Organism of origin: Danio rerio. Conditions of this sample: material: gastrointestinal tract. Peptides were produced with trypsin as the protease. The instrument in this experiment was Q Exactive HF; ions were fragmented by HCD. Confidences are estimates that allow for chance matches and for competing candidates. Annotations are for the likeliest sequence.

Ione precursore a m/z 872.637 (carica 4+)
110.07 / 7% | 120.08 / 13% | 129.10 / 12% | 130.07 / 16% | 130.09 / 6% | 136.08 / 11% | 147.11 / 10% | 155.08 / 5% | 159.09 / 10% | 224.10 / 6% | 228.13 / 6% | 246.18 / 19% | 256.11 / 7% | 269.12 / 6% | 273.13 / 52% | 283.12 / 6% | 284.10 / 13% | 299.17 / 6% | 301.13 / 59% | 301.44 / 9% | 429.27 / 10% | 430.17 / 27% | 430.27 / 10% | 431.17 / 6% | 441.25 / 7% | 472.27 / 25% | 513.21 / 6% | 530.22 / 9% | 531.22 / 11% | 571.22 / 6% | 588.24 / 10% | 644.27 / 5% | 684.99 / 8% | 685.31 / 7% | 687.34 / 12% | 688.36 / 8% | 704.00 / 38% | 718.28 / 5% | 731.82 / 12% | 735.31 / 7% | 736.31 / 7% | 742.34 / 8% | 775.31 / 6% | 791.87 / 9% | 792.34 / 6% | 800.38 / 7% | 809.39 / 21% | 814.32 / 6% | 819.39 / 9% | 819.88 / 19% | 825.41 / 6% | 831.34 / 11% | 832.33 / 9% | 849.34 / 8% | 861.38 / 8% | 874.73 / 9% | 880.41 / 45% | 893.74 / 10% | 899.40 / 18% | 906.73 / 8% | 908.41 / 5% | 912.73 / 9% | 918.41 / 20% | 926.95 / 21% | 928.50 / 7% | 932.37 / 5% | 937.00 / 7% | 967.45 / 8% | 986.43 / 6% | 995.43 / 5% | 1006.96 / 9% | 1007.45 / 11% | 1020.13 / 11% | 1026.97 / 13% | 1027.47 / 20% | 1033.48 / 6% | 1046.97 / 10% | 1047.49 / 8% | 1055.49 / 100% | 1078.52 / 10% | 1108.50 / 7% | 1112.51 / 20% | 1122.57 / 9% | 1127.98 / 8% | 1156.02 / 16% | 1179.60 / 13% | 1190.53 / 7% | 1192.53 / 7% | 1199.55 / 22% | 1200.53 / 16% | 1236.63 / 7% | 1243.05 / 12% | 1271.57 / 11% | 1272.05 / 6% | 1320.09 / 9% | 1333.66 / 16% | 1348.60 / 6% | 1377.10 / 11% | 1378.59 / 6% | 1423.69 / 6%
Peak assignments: 147.11 y1, 246.18 y2, 472.27 y4, 688.36 y6, 825.41 y7, 1122.57 y10, 1179.60 y11, 687.34 y12(2+), 819.39 y14(2+), 926.95 y16(2+), 1006.96 y17(2+), 1055.49 y18(2+), 704.00 y18(3+), 1112.51 y19(2+), 1156.02 y20(2+), 1199.55 y21(2+), 1243.05 y22(2+), 1271.57 y23(2+), 1320.09 y24(2+), 880.41 y24(3+), 1348.60 y25(2+), 899.40 y25(3+), 1377.10 y26(2+), 918.41 y26(3+), 967.45 y27(3+), 986.43 y28(3+), 1020.13 y29(3+), 301.13 b2, 430.17 b3, 531.22 b4, 588.24 b5, 735.31 b6, 792.34 b7, 849.34 b8, 129.10 y1-H2O, 130.09 y1-NH3, 1046.97 y18-NH3(2+), 1190.53 y21-H2O(2+), 283.12 b2-H2O, 284.10 b2-NH3, 513.21 b4-H2O, 571.22 b5-NH3, 718.28 b6-NH3, 775.31 b7-NH3, 831.34 b8-H2O, 832.33 b8-NH3, 273.13 a2, 155.08 int GP, 269.12 int GGPG, 530.22 int PGSSSN, 110.07 immonium H, 120.08 immonium F, 136.08 immonium Y, 159.09 immonium W
Possible identities: {"NWETGFGGPGSSSNPC[Carbamidomethyl]SQTYH[Carbamidomethyl]GPSIHSEPEVK": 0.65}